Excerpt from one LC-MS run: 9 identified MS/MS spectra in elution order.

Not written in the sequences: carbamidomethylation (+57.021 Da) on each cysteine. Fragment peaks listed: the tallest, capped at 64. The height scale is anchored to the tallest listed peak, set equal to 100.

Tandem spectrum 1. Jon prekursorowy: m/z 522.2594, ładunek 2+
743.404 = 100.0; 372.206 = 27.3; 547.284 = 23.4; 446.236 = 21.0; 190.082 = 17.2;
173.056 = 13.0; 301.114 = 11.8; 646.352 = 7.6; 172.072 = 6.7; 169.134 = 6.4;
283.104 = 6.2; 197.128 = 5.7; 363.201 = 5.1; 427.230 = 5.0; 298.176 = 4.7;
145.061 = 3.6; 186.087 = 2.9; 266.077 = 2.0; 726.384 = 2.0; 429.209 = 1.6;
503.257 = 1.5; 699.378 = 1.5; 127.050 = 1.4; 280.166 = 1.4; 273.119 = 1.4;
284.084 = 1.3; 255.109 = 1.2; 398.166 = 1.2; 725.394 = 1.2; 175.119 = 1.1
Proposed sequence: DGQPVTPSSR (0.99)
PTMs: none; Precursor neutral mass: 1042.504 Da; Order not fixed by the main ion series: D1-G2, P7-S9
Labelled peaks:
743.404 = 100.0 y7; 372.206 = 27.3 y7^2+; 547.284 = 23.4 y5; 446.236 = 21.0 y4; 190.082 = 17.2 n/a;
173.056 = 13.0 b2; 301.114 = 11.8 b3; 646.352 = 7.6 y6; 172.072 = 6.7 n/a; 169.134 = 6.4 int PV-CO;
283.104 = 6.2 b3-H2O; 197.128 = 5.7 int PV; 363.201 = 5.1 y7-H2O^2+; 427.230 = 5.0 y8-H2O^2+; 298.176 = 4.7 int PVT;
145.061 = 3.6 a2; 186.087 = 2.9 int GQ; 266.077 = 2.0 n/a; 726.384 = 2.0 y7-NH3; 429.209 = 1.6 y4-NH3;
503.257 = 1.5 n/a; 699.378 = 1.5 n/a; 127.050 = 1.4 n/a; 280.166 = 1.4 int PVT-H2O; 273.119 = 1.4 a3;
284.084 = 1.3 b3-NH3; 255.109 = 1.2 n/a; 398.166 = 1.2 b4; 725.394 = 1.2 y7-H2O; 175.119 = 1.1 y1

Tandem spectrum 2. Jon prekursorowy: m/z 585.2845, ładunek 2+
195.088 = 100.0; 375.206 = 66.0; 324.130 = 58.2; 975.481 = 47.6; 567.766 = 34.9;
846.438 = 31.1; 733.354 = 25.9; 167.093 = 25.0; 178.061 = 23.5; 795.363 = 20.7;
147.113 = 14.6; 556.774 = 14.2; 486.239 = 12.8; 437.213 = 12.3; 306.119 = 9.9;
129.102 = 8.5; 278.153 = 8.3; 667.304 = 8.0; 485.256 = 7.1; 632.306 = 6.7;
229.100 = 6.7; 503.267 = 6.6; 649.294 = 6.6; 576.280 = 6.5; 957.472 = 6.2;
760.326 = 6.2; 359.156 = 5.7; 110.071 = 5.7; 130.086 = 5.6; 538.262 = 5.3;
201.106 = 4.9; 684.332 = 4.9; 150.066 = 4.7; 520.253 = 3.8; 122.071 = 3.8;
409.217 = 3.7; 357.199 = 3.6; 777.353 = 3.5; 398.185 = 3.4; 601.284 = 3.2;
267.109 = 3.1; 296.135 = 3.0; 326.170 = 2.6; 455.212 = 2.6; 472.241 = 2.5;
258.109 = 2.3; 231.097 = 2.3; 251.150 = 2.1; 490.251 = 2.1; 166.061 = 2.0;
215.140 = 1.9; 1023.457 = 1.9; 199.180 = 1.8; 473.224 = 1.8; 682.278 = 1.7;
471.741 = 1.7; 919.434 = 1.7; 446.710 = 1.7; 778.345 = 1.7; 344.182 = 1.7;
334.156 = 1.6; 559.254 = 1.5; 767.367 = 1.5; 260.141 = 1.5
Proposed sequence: GHEITEQPMK (0.99)
PTMs: none; Precursor neutral mass: 1168.554 Da; Order not fixed by the main ion series: none
Labelled peaks:
195.088 = 100.0 b2; 375.206 = 66.0 y3; 324.130 = 58.2 b3; 975.481 = 47.6 y8; 567.766 = 34.9 n/a;
846.438 = 31.1 y7; 733.354 = 25.9 y6; 167.093 = 25.0 a2; 178.061 = 23.5 n/a; 795.363 = 20.7 b7;
147.113 = 14.6 y1; 556.774 = 14.2 y9^2+; 486.239 = 12.8 y4-NH3; 437.213 = 12.3 b4; 306.119 = 9.9 b3-H2O;
129.102 = 8.5 y1-H2O; 278.153 = 8.3 y2; 667.304 = 8.0 b6; 485.256 = 7.1 y4-H2O; 632.306 = 6.7 y5;
229.100 = 6.7 int PM; 503.267 = 6.6 y4; 649.294 = 6.6 b6-H2O; 576.280 = 6.5 p-H2O^2+; 957.472 = 6.2 y8-H2O;
760.326 = 6.2 n/a; 359.156 = 5.7 int TEQ; 110.071 = 5.7 imm H; 130.086 = 5.6 y1-NH3; 538.262 = 5.3 b5;
201.106 = 4.9 int PM-CO; 684.332 = 4.9 n/a; 150.066 = 4.7 n/a; 520.253 = 3.8 b5-H2O; 122.071 = 3.8 n/a;
409.217 = 3.7 a4; 357.199 = 3.6 n/a; 777.353 = 3.5 b7-H2O; 398.185 = 3.4 b7^2+; 601.284 = 3.2 n/a;
267.109 = 3.1 int HE; 296.135 = 3.0 a3; 326.170 = 2.6 int EIT-H2O; 455.212 = 2.6 n/a; 472.241 = 2.5 int ITEQ;
258.109 = 2.3 int EQ; 231.097 = 2.3 int TE; 251.150 = 2.1 n/a; 490.251 = 2.1 n/a; 166.061 = 2.0 n/a;
215.140 = 1.9 int IT; 1023.457 = 1.9 b9; 199.180 = 1.8 n/a; 473.224 = 1.8 int EITE; 682.278 = 1.7 n/a;
471.741 = 1.7 n/a; 919.434 = 1.7 n/a; 446.710 = 1.7 b8^2+; 778.345 = 1.7 n/a; 344.182 = 1.7 int EIT;
334.156 = 1.6 b6^2+; 559.254 = 1.5 n/a; 767.367 = 1.5 a7; 260.141 = 1.5 y2-H2O

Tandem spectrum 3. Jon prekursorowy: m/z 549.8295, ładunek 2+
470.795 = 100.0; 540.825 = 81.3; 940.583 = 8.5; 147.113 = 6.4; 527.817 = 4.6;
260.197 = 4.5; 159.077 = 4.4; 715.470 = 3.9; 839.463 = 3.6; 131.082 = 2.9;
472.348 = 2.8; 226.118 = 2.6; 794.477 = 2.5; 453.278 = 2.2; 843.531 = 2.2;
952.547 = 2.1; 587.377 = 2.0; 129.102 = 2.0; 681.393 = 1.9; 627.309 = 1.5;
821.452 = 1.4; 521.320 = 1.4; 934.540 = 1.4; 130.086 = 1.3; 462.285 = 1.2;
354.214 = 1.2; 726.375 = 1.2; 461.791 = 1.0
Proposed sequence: GTPQKDVIIK (0.99)
PTMs: none; Precursor neutral mass: 1097.644 Da; Order not fixed by the main ion series: none
Labelled peaks:
470.795 = 100.0 y8^2+; 540.825 = 81.3 p-H2O^2+; 940.583 = 8.5 y8; 147.113 = 6.4 y1; 527.817 = 4.6 n/a;
260.197 = 4.5 y2; 159.077 = 4.4 b2; 715.470 = 3.9 y6; 839.463 = 3.6 b8; 131.082 = 2.9 a2;
472.348 = 2.8 y4; 226.118 = 2.6 int PQ; 794.477 = 2.5 n/a; 453.278 = 2.2 n/a; 843.531 = 2.2 y7;
952.547 = 2.1 b9; 587.377 = 2.0 y5; 129.102 = 2.0 y1-H2O; 681.393 = 1.9 int PQKDVI; 627.309 = 1.5 b6;
821.452 = 1.4 b8-H2O; 521.320 = 1.4 y9^2+; 934.540 = 1.4 b9-H2O; 130.086 = 1.3 y1-NH3; 462.285 = 1.2 y8-NH3^2+;
354.214 = 1.2 int PQK; 726.375 = 1.2 b7; 461.791 = 1.0 y8-H2O^2+

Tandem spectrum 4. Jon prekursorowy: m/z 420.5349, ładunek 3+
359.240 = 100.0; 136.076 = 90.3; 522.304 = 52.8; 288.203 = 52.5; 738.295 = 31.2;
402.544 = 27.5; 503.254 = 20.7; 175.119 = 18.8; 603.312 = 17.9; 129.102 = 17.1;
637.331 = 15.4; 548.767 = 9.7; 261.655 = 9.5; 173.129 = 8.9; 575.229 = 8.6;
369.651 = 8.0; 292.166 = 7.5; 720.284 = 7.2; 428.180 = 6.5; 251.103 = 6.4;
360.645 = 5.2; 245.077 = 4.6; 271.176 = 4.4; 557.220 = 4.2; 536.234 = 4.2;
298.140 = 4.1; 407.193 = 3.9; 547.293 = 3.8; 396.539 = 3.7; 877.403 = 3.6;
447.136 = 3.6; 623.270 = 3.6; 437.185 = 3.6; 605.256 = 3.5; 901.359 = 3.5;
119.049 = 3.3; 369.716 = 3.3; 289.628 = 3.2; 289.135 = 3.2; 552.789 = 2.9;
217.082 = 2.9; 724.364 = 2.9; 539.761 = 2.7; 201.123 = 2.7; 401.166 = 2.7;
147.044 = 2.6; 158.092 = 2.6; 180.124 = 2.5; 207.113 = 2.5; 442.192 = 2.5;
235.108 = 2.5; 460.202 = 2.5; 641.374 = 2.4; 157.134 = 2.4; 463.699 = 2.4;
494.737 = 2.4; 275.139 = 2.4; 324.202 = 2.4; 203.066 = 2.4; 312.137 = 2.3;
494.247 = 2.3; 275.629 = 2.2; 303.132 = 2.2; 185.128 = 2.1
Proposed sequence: YKDESDYALR (0.99)
PTMs: none; Precursor neutral mass: 1258.583 Da; Order not fixed by the main ion series: none
Labelled peaks:
359.240 = 100.0 y3; 136.076 = 90.3 imm Y; 522.304 = 52.8 y4; 288.203 = 52.5 y2; 738.295 = 31.2 b6;
402.544 = 27.5 n/a; 503.254 = 20.7 n/a; 175.119 = 18.8 y1; 603.312 = 17.9 n/a; 129.102 = 17.1 n/a;
637.331 = 15.4 y5; 548.767 = 9.7 y9^2+; 261.655 = 9.5 y4^2+; 173.129 = 8.9 n/a; 575.229 = 8.6 n/a;
369.651 = 8.0 b6^2+; 292.166 = 7.5 b2; 720.284 = 7.2 b6-H2O; 428.180 = 6.5 n/a; 251.103 = 6.4 n/a;
360.645 = 5.2 b6-H2O^2+; 245.077 = 4.6 int DE; 271.176 = 4.4 y2-NH3; 557.220 = 4.2 n/a; 536.234 = 4.2 b4;
298.140 = 4.1 n/a; 407.193 = 3.9 b3; 547.293 = 3.8 n/a; 396.539 = 3.7 n/a; 877.403 = 3.6 n/a;
447.136 = 3.6 int DESD; 623.270 = 3.6 b5; 437.185 = 3.6 n/a; 605.256 = 3.5 b5-H2O; 901.359 = 3.5 b7;
119.049 = 3.3 n/a; 369.716 = 3.3 n/a; 289.628 = 3.2 n/a; 289.135 = 3.2 n/a; 552.789 = 2.9 n/a;
217.082 = 2.9 int ES; 724.364 = 2.9 y6; 539.761 = 2.7 y9-H2O^2+; 201.123 = 2.7 n/a; 401.166 = 2.7 n/a;
147.044 = 2.6 n/a; 158.092 = 2.6 y1-NH3; 180.124 = 2.5 y3^2+; 207.113 = 2.5 int YA-CO; 442.192 = 2.5 n/a;
235.108 = 2.5 int YA; 460.202 = 2.5 int KDES; 641.374 = 2.4 n/a; 157.134 = 2.4 int AL-CO; 463.699 = 2.4 n/a;
494.737 = 2.4 n/a; 275.139 = 2.4 b2-NH3; 324.202 = 2.4 n/a; 203.066 = 2.4 int SD; 312.137 = 2.3 b5^2+;
494.247 = 2.3 n/a; 275.629 = 2.2 n/a; 303.132 = 2.2 b5-H2O^2+; 185.128 = 2.1 int AL

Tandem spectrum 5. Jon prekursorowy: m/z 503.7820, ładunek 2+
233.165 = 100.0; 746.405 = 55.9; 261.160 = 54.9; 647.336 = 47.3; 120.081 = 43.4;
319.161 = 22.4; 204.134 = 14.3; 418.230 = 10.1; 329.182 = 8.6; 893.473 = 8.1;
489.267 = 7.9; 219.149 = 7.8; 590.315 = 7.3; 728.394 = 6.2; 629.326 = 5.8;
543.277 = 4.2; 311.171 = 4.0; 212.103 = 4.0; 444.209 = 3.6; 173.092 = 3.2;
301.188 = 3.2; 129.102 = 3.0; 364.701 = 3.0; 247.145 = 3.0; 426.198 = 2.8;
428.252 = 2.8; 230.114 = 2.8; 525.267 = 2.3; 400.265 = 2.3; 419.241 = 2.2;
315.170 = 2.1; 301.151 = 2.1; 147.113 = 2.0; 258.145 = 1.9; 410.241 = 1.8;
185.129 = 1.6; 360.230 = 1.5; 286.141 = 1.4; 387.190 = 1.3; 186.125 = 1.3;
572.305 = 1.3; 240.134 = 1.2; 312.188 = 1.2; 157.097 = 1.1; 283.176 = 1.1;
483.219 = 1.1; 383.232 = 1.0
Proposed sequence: LFVGTAVDGK (0.99)
PTMs: none; Precursor neutral mass: 1005.549 Da; Order not fixed by the main ion series: none
Labelled peaks:
233.165 = 100.0 a2; 746.405 = 55.9 y8; 261.160 = 54.9 b2; 647.336 = 47.3 y7; 120.081 = 43.4 imm F;
319.161 = 22.4 y3; 204.134 = 14.3 y2; 418.230 = 10.1 y4; 329.182 = 8.6 int VGTA; 893.473 = 8.1 y9;
489.267 = 7.9 y5; 219.149 = 7.8 int FV-CO; 590.315 = 7.3 y6; 728.394 = 6.2 y8-H2O; 629.326 = 5.8 y7-H2O;
543.277 = 4.2 n/a; 311.171 = 4.0 n/a; 212.103 = 4.0 int GTA-H2O; 444.209 = 3.6 n/a; 173.092 = 3.2 int TA;
301.188 = 3.2 n/a; 129.102 = 3.0 y1-H2O; 364.701 = 3.0 y8-H2O^2+; 247.145 = 3.0 int FV; 426.198 = 2.8 n/a;
428.252 = 2.8 n/a; 230.114 = 2.8 int GTA; 525.267 = 2.3 n/a; 400.265 = 2.3 n/a; 419.241 = 2.2 n/a;
315.170 = 2.1 y7-H2O^2+; 301.151 = 2.1 y3-H2O; 147.113 = 2.0 y1; 258.145 = 1.9 int VGT; 410.241 = 1.8 n/a;
185.129 = 1.6 n/a; 360.230 = 1.5 b3; 286.141 = 1.4 int AVD; 387.190 = 1.3 int TAVD; 186.125 = 1.3 y2-H2O;
572.305 = 1.3 y6-H2O; 240.134 = 1.2 int VGT-H2O; 312.188 = 1.2 n/a; 157.097 = 1.1 int VG; 283.176 = 1.1 n/a;
483.219 = 1.1 n/a; 383.232 = 1.0 n/a

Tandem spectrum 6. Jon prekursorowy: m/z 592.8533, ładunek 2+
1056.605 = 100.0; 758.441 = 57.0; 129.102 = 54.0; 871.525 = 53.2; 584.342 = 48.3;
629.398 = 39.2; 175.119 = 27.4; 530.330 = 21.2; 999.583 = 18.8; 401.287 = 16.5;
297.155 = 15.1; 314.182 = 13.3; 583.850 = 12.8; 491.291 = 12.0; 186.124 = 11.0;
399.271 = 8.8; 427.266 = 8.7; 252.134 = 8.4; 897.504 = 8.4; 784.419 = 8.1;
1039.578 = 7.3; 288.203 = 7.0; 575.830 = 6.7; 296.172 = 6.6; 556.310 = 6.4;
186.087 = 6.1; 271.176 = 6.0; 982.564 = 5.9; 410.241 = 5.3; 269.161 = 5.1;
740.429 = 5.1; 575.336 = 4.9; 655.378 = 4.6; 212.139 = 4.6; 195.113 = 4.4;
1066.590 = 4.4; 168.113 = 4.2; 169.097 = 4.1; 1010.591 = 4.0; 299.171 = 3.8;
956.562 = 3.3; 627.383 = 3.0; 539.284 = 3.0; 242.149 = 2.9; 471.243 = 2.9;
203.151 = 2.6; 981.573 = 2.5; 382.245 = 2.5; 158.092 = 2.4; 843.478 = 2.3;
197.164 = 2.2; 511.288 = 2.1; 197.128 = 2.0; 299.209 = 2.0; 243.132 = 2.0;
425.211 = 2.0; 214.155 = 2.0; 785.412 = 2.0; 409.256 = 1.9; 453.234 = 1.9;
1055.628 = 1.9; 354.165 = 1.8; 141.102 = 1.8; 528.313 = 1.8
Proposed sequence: KGQLEVEIIR (0.99)
PTMs: none; Precursor neutral mass: 1183.692 Da; Order not fixed by the main ion series: none
Labelled peaks:
1056.605 = 100.0 y9; 758.441 = 57.0 y6; 129.102 = 54.0 n/a; 871.525 = 53.2 y7; 584.342 = 48.3 p-NH3^2+;
629.398 = 39.2 y5; 175.119 = 27.4 y1; 530.330 = 21.2 y4; 999.583 = 18.8 y8; 401.287 = 16.5 y3;
297.155 = 15.1 b3-NH3; 314.182 = 13.3 b3; 583.850 = 12.8 p-H2O^2+; 491.291 = 12.0 y8-H2O^2+; 186.124 = 11.0 b2;
399.271 = 8.8 a4; 427.266 = 8.7 b4; 252.134 = 8.4 n/a; 897.504 = 8.4 b8; 784.419 = 8.1 b7;
1039.578 = 7.3 y9-NH3; 288.203 = 7.0 y2; 575.830 = 6.7 n/a; 296.172 = 6.6 b3-H2O; 556.310 = 6.4 b5;
186.087 = 6.1 int GQ; 271.176 = 6.0 y2-NH3; 982.564 = 5.9 y8-NH3; 410.241 = 5.3 b4-NH3; 269.161 = 5.1 n/a;
740.429 = 5.1 y6-H2O; 575.336 = 4.9 n/a; 655.378 = 4.6 b6; 212.139 = 4.6 n/a; 195.113 = 4.4 n/a;
1066.590 = 4.4 n/a; 168.113 = 4.2 b2-H2O; 169.097 = 4.1 b2-NH3; 1010.591 = 4.0 b9; 299.171 = 3.8 int GQL;
956.562 = 3.3 n/a; 627.383 = 3.0 a6; 539.284 = 3.0 b5-NH3; 242.149 = 2.9 int QL; 471.243 = 2.9 int LEVE;
203.151 = 2.6 n/a; 981.573 = 2.5 y8-H2O; 382.245 = 2.5 n/a; 158.092 = 2.4 y1-NH3; 843.478 = 2.3 n/a;
197.164 = 2.2 n/a; 511.288 = 2.1 n/a; 197.128 = 2.0 n/a; 299.209 = 2.0 n/a; 243.132 = 2.0 int LE;
425.211 = 2.0 n/a; 214.155 = 2.0 int QL-CO; 785.412 = 2.0 n/a; 409.256 = 1.9 b4-H2O; 453.234 = 1.9 n/a;
1055.628 = 1.9 n/a; 354.165 = 1.8 n/a; 141.102 = 1.8 n/a; 528.313 = 1.8 a5

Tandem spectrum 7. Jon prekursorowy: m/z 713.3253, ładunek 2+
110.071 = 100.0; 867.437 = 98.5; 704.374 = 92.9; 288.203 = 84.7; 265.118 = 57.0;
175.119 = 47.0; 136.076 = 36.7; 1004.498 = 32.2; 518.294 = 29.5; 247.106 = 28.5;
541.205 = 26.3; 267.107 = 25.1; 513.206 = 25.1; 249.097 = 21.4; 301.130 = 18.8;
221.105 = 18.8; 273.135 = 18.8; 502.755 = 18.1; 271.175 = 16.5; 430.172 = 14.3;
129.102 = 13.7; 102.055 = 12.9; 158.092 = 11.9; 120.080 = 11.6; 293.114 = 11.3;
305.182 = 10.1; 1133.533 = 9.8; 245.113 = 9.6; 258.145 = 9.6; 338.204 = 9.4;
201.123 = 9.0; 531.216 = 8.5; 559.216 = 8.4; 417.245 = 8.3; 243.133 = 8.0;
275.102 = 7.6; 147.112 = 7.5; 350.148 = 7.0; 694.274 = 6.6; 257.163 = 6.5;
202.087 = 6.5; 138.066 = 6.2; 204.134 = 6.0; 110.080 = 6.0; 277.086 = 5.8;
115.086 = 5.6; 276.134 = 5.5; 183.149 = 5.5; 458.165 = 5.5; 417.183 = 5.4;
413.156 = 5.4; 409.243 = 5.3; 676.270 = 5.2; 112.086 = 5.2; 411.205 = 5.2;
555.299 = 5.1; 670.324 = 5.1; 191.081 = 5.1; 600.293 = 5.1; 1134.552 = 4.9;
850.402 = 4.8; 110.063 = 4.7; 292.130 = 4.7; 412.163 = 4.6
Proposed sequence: EYEHYWTELR (0.99)
PTMs: none; Precursor neutral mass: 1424.636 Da; Order not fixed by the main ion series: E1-Y2
Labelled peaks:
110.071 = 100.0 imm H; 867.437 = 98.5 y6; 704.374 = 92.9 y5; 288.203 = 84.7 y2; 265.118 = 57.0 a2;
175.119 = 47.0 y1; 136.076 = 36.7 imm Y; 1004.498 = 32.2 y7; 518.294 = 29.5 y4; 247.106 = 28.5 n/a;
541.205 = 26.3 b4-H2O; 267.107 = 25.1 int EH; 513.206 = 25.1 n/a; 249.097 = 21.4 int EH-H2O; 301.130 = 18.8 int HY;
221.105 = 18.8 n/a; 273.135 = 18.8 int HY-CO; 502.755 = 18.1 y7^2+; 271.175 = 16.5 y2-NH3; 430.172 = 14.3 int YEH;
129.102 = 13.7 n/a; 102.055 = 12.9 a1; 158.092 = 11.9 y1-NH3; 120.080 = 11.6 n/a; 293.114 = 11.3 b2;
305.182 = 10.1 n/a; 1133.533 = 9.8 y8; 245.113 = 9.6 n/a; 258.145 = 9.6 n/a; 338.204 = 9.4 n/a;
201.123 = 9.0 n/a; 531.216 = 8.5 n/a; 559.216 = 8.4 b4; 417.245 = 8.3 y3; 243.133 = 8.0 int EL;
275.102 = 7.6 b2-H2O; 147.112 = 7.5 n/a; 350.148 = 7.0 int YW; 694.274 = 6.6 n/a; 257.163 = 6.5 n/a;
202.087 = 6.5 n/a; 138.066 = 6.2 n/a; 204.134 = 6.0 n/a; 110.080 = 6.0 n/a; 277.086 = 5.8 n/a;
115.086 = 5.6 n/a; 276.134 = 5.5 n/a; 183.149 = 5.5 n/a; 458.165 = 5.5 n/a; 417.183 = 5.4 n/a;
413.156 = 5.4 n/a; 409.243 = 5.3 n/a; 676.270 = 5.2 n/a; 112.086 = 5.2 imm R-NH3; 411.205 = 5.2 n/a;
555.299 = 5.1 n/a; 670.324 = 5.1 n/a; 191.081 = 5.1 n/a; 600.293 = 5.1 n/a; 1134.552 = 4.9 n/a;
850.402 = 4.8 n/a; 110.063 = 4.7 n/a; 292.130 = 4.7 n/a; 412.163 = 4.6 int YEH-H2O

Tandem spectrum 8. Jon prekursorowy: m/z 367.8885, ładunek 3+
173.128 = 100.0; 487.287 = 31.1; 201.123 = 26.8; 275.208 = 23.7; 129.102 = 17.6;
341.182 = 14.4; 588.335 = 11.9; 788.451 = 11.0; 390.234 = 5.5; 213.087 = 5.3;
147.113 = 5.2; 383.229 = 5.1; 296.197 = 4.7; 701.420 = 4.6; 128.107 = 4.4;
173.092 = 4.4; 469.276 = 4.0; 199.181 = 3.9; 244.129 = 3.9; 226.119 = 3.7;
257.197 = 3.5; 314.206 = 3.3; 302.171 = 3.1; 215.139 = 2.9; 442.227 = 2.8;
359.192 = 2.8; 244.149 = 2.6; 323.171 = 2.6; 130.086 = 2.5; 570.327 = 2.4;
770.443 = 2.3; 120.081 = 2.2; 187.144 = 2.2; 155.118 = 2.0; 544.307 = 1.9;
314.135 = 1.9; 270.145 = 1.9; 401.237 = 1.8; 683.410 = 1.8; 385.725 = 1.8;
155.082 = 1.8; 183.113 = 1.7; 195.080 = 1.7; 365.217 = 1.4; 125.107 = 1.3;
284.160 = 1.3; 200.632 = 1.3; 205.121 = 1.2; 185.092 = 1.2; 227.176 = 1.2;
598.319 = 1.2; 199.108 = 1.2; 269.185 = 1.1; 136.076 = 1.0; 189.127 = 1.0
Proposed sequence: SLLSLTPDKK (0.99)
PTMs: none; Precursor neutral mass: 1100.644 Da; Order not fixed by the main ion series: S1-L2
Labelled peaks:
173.128 = 100.0 a2; 487.287 = 31.1 y4; 201.123 = 26.8 b2; 275.208 = 23.7 y2; 129.102 = 17.6 y1-H2O;
341.182 = 14.4 int PDK; 588.335 = 11.9 y5; 788.451 = 11.0 y7; 390.234 = 5.5 y3; 213.087 = 5.3 int PD;
147.113 = 5.2 y1; 383.229 = 5.1 b4-H2O; 296.197 = 4.7 b3-H2O; 701.420 = 4.6 y6; 128.107 = 4.4 n/a;
173.092 = 4.4 n/a; 469.276 = 4.0 y4-H2O; 199.181 = 3.9 int LL-CO; 244.129 = 3.9 int DK; 226.119 = 3.7 n/a;
257.197 = 3.5 y2-H2O; 314.206 = 3.3 b3; 302.171 = 3.1 int SLT; 215.139 = 2.9 int LT; 442.227 = 2.8 int TPDK;
359.192 = 2.8 n/a; 244.149 = 2.6 y4^2+; 323.171 = 2.6 n/a; 130.086 = 2.5 y1-NH3; 570.327 = 2.4 y5-H2O;
770.443 = 2.3 y7-H2O; 120.081 = 2.2 n/a; 187.144 = 2.2 int LT-CO; 155.118 = 2.0 n/a; 544.307 = 1.9 n/a;
314.135 = 1.9 int TPD; 270.145 = 1.9 n/a; 401.237 = 1.8 b4; 683.410 = 1.8 y6-H2O; 385.725 = 1.8 y7-H2O^2+;
155.082 = 1.8 n/a; 183.113 = 1.7 b2-H2O; 195.080 = 1.7 n/a; 365.217 = 1.4 n/a; 125.107 = 1.3 n/a;
284.160 = 1.3 int SLT-H2O; 200.632 = 1.3 n/a; 205.121 = 1.2 n/a; 185.092 = 1.2 int PD-CO; 227.176 = 1.2 int LL;
598.319 = 1.2 n/a; 199.108 = 1.2 int TP; 269.185 = 1.1 n/a; 136.076 = 1.0 n/a; 189.127 = 1.0 n/a

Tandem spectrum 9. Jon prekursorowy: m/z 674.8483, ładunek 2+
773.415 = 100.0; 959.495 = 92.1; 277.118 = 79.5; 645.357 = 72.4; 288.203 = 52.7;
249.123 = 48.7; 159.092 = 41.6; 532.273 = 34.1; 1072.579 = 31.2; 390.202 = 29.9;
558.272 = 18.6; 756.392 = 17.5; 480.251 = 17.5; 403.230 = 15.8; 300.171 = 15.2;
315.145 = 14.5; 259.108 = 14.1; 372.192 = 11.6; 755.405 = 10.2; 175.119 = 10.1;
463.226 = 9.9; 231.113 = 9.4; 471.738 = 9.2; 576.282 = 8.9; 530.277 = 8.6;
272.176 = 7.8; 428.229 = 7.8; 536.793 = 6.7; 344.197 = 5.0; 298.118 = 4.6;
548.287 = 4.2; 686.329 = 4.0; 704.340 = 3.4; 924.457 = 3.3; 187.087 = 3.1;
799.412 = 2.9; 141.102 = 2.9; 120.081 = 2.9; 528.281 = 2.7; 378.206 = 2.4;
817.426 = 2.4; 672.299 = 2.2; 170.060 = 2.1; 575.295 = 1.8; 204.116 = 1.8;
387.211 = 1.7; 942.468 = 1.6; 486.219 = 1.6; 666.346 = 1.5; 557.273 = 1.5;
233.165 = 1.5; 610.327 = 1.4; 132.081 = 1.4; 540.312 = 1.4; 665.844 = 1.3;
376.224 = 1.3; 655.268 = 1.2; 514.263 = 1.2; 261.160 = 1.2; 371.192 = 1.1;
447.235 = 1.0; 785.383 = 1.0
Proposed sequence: EFLWQLEDIR (0.99)
PTMs: none; Precursor neutral mass: 1347.682 Da; Order not fixed by the main ion series: none
Labelled peaks:
773.415 = 100.0 y6; 959.495 = 92.1 y7; 277.118 = 79.5 b2; 645.357 = 72.4 y5; 288.203 = 52.7 y2;
249.123 = 48.7 a2; 159.092 = 41.6 imm W; 532.273 = 34.1 y4; 1072.579 = 31.2 y8; 390.202 = 29.9 b3;
558.272 = 18.6 b4-H2O; 756.392 = 17.5 y6-NH3; 480.251 = 17.5 y7^2+; 403.230 = 15.8 y3; 300.171 = 15.2 int LW;
315.145 = 14.5 int WQ; 259.108 = 14.1 b2-H2O; 372.192 = 11.6 b3-H2O; 755.405 = 10.2 y6-H2O; 175.119 = 10.1 y1;
463.226 = 9.9 n/a; 231.113 = 9.4 n/a; 471.738 = 9.2 y7-NH3^2+; 576.282 = 8.9 b4; 530.277 = 8.6 n/a;
272.176 = 7.8 int LW-CO; 428.229 = 7.8 int LWQ; 536.793 = 6.7 y8^2+; 344.197 = 5.0 n/a; 298.118 = 4.6 n/a;
548.287 = 4.2 a4; 686.329 = 4.0 b5-H2O; 704.340 = 3.4 b5; 924.457 = 3.3 n/a; 187.087 = 3.1 n/a;
799.412 = 2.9 b6-H2O; 141.102 = 2.9 n/a; 120.081 = 2.9 imm F; 528.281 = 2.7 y8-NH3^2+; 378.206 = 2.4 y6-H2O^2+;
817.426 = 2.4 b6; 672.299 = 2.2 n/a; 170.060 = 2.1 n/a; 575.295 = 1.8 int FLWQ; 204.116 = 1.8 n/a;
387.211 = 1.7 y6^2+; 942.468 = 1.6 y7-NH3; 486.219 = 1.6 int QLED; 666.346 = 1.5 p-H2O^2+ M+1; 557.273 = 1.5 int WQLE;
233.165 = 1.5 int FL-CO; 610.327 = 1.4 y9^2+; 132.081 = 1.4 n/a; 540.312 = 1.4 n/a; 665.844 = 1.3 p-H2O^2+;
376.224 = 1.3 n/a; 655.268 = 1.2 n/a; 514.263 = 1.2 y4-H2O; 261.160 = 1.2 int FL; 371.192 = 1.1 int QLE;
447.235 = 1.0 n/a; 785.383 = 1.0 n/a

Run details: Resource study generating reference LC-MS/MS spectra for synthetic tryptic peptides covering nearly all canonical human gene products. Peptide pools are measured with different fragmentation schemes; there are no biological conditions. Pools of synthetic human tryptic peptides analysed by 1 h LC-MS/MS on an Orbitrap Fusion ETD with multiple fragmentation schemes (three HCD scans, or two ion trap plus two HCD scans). Fragmentation by HCD. Sample: chemically synthesised peptides.